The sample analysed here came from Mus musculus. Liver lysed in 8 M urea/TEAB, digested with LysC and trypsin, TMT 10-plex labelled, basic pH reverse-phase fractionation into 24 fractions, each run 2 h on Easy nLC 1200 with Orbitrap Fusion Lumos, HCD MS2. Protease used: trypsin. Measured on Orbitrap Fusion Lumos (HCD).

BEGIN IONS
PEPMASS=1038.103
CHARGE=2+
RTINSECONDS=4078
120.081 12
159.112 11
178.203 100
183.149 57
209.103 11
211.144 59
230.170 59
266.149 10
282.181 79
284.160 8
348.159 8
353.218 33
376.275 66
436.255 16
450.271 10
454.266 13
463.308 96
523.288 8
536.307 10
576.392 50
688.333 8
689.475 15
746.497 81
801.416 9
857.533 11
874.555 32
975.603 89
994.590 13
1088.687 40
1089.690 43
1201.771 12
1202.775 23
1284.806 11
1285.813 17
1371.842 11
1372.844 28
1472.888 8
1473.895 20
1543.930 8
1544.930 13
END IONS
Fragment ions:
463.31	y2+
975.60	y7+
746.50	y5+
282.18	int PLA
376.28	y1+
230.17	whole tag
211.14	int PL
183.15	int PL-CO
576.39	y3+
1089.69	y8+ 13C
1088.69	y8+
353.22	int PLAA
874.56	y6+
1285.81	y10-CH4SO+ 13C
689.48	y4+
1544.93	y13-CH4SO+ 13C
454.27	int PLAAT
994.59	y17++
1201.77	y9+
1371.84	y11-CH4SO+
159.11	a2+
1284.81	y10-CH4SO+
857.53	y6-NH3+
450.27	b5-H2O+
266.15	b3-H2O+
284.16	b3+
348.16	int SM(ox)L
1543.93	y13-CH4SO+
1472.89	y12-CH4SO+
Assignment: SVPLAATSM(ox)LITQGLISK(tmt), 0.99
Matched intensity: 80%; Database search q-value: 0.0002; Source protein: OCIA domain-containing protein 1 (Ociad1, Q9CRD0); Residues: 47-64; Species: Mus musculus; Order not shown by the fragments: V2-P3, L4-M9